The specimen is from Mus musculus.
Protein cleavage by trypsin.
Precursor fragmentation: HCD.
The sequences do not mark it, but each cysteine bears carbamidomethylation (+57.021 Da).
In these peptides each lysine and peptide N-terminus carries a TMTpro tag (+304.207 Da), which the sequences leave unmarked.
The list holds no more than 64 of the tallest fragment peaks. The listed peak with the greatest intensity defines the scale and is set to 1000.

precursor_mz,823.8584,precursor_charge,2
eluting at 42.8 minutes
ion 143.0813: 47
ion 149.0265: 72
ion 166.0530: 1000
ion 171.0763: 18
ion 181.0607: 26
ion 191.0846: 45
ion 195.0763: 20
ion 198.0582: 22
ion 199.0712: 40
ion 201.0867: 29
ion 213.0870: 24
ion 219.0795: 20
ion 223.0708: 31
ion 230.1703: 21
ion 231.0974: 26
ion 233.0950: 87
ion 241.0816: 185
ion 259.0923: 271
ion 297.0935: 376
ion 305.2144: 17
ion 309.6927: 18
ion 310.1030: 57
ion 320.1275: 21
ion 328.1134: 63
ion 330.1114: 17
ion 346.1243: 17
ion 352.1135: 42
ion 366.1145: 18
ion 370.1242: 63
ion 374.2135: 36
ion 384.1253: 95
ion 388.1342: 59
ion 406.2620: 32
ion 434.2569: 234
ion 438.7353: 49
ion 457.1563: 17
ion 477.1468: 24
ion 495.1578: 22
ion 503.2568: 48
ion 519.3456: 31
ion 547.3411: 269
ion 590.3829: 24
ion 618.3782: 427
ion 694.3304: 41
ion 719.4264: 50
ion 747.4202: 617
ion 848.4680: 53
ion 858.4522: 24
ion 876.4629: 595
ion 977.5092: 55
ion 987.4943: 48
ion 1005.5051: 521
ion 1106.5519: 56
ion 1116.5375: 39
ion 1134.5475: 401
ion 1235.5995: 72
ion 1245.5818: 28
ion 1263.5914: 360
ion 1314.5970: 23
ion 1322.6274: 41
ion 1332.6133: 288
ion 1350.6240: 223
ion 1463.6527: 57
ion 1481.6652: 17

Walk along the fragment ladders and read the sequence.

Charge 2+ and m/z 823.8584 put the neutral mass of the precursor at 1645.702 Da.

y series, reading in from the C-terminus, initial value water plus a proton (19.018):
y1 166.0530: +147.0352 = M(+15.99)
y2 297.0935: +131.0405 = M
y3 384.1253: +87.0318 = S
Delta (MH+ - last y): 1262.58 = an open gap

In the b series, reading runs from the N-terminus and begins at a proton (1.007):
b1 434.2569: +433.2496 = E with the terminal +304.21
b2 547.3411: +113.0842 = L/I
b3 618.3782: +71.0371 = A
b4 747.4202: +129.0420 = E
b5 876.4629: +129.0427 = E
b6 1005.5051: +129.0422 = E
b7 1134.5475: +129.0424 = E
b8 1263.5914: +129.0439 = E
b9 1350.6240: +87.0326 = S
b10 1481.6652: +131.0412 = M
MH+ minus water minus the last b ion: 147.03 = M(+15.99)

Record: peptide EIAEEEEESMM[+15.9949], matched; mass 1645.702 Da, calculated. The mass differences alone cannot distinguish L from I.

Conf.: very high
Labelled peaks: 166.0530 (y1) | 297.0935 (y2) | 384.1253 (y3) | 434.2569 (b1) | 547.3411 (b2) | 618.3782 (b3) | 747.4202 (b4) | 876.4629 (b5) | 1005.5051 (b6) | 1134.5475 (b7) | 1263.5914 (b8) | 1350.6240 (b9) | 1481.6652 (b10) | 233.0950 (y2-CH4SO) | 320.1275 (y3-CH4SO) | 366.1145 (y3-H2O) | 495.1578 (y4-H2O) | 858.4522 (b5-H2O) | 987.4943 (b6-H2O) | 1116.5375 (b7-H2O) | 1245.5818 (b8-H2O) | 1332.6133 (b9-H2O) | 1463.6527 (b10-H2O) | 406.2620 (a1) | 519.3456 (a2) | 590.3829 (a3) | 719.4264 (a4) | 848.4680 (a5) | 977.5092 (a6) | 1106.5519 (a7) | 1235.5995 (a8) | 1322.6274 (a9) | 191.0846 (internal SM-CO) | 201.0867 (internal AE) | 219.0795 (internal SM) | 231.0974 (internal EE-CO) | 241.0816 (internal EE-H2O) | 259.0923 (internal EE) | 328.1134 (internal EES-H2O) | 346.1243 (internal EES) | 370.1242 (internal EEE-H2O) | 388.1342 (internal EEE) | 305.2144 (cleaved tag)